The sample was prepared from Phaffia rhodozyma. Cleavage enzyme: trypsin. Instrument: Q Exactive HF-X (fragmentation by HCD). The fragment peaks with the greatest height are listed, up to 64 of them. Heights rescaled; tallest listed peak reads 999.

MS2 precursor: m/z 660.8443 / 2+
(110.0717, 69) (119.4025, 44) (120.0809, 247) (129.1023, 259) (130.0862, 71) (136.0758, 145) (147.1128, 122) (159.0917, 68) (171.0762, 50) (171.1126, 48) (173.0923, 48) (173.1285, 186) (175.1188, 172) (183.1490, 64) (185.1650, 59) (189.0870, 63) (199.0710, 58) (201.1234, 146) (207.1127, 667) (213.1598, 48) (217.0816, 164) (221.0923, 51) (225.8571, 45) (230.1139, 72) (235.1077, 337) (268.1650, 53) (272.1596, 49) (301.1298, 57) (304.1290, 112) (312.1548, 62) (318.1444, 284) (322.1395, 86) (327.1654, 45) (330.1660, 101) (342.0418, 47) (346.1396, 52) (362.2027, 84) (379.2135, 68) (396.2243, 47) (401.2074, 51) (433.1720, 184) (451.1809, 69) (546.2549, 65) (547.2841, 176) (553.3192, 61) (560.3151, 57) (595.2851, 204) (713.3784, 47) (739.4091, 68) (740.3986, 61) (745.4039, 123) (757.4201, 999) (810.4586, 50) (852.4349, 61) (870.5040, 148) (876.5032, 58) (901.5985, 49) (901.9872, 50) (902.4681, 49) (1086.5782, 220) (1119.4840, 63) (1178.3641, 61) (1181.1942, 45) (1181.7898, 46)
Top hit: SFSELPIGQTNK
Chance of being right: 99%
Mods: none; Precursor error: +1.5 ppm; Share of listed intensity explained: 63%; Cleavages seen: 7 of 11; Source protein: Phospholipase A2-activating protein (Contains WD40 repeats) (A0A0F7SR46); Residues: 739-750; Observed mass: 1319.674 Da; Order not fixed by the main ion series: S1-F2, P6-I7, G8-Q9, T10-N11
Assigned peaks:
y1	147.1128
y3	362.2027
y5	547.2841
y7	757.4201
y7²⁺	379.2135
y8	870.5040
y10	1086.5782
b2	235.1077
b3	322.1395
b4	451.1809
y1-H2O	129.1023
y1-NH3	130.0862
y7-H2O	739.4091
y7-NH3	740.3986
b3-H2O	304.1290
b4-H2O	433.1720
b5-H2O	546.2549
a2	207.1127
internal IG	171.1126
internal SE-CO	189.0870
internal SE-H2O	199.0710
internal SE	217.0816
internal QT	230.1139
internal PIG	268.1650
internal SEL-H2O	312.1548
internal SEL	330.1660
internal PIGQ	396.2243
F immonium	120.0809